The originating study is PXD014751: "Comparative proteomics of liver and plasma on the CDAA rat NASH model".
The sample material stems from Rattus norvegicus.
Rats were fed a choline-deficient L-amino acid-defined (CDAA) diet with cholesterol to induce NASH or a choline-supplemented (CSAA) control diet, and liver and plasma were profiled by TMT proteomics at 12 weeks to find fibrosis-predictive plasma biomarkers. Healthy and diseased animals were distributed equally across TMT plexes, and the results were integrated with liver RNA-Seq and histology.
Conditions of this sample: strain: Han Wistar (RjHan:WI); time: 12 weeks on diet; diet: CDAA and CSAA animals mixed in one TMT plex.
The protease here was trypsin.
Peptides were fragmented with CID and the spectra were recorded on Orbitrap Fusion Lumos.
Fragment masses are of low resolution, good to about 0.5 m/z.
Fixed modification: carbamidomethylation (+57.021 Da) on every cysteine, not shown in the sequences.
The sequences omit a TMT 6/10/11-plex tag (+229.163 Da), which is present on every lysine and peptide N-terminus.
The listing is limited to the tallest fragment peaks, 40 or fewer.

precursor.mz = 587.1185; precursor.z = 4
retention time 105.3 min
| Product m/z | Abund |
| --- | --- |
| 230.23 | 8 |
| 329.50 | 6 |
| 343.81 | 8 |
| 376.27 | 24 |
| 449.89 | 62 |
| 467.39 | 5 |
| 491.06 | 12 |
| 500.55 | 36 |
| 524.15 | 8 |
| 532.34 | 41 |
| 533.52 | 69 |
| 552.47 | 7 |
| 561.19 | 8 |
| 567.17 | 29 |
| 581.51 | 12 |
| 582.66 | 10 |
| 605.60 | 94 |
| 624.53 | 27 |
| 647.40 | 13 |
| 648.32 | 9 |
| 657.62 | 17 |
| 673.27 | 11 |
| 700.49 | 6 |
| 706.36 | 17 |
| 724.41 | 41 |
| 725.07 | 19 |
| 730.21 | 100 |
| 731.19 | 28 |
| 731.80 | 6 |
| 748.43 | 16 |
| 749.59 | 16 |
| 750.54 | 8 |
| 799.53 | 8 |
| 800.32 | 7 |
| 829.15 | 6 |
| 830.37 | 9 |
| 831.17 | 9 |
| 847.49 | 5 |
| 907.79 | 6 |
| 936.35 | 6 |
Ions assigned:
- 376.27: y1
- 532.34: y3
- 647.40: y4
- 748.43: y5
- 847.49: y6
- 724.41: y10^2
- 673.27: y13^3
- 343.81: b2^2
- 449.89: b4^2
- 700.49: b7^2
- 500.55: b8^3
- 799.53: b9^2
- 533.52: b9^3
- 567.17: b10^3
- 907.79: b11^2
- 605.60: b11^3
- 936.35: b12^2
- 624.53: b12^3
- 657.62: b13^3
- 830.37: y12^2 or y6-17
Proposed peptide: VKPDKSGVVTDGVK
Match confidence: 99%
Monoisotopic mass: 2344.4501 Da
Precursor mass error: -2.2 ppm
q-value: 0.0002
Protein: Electron transfer flavoprotein subunit beta (Etfb, Q68FU3)
Order taken from the database: P3-D4, K5-G7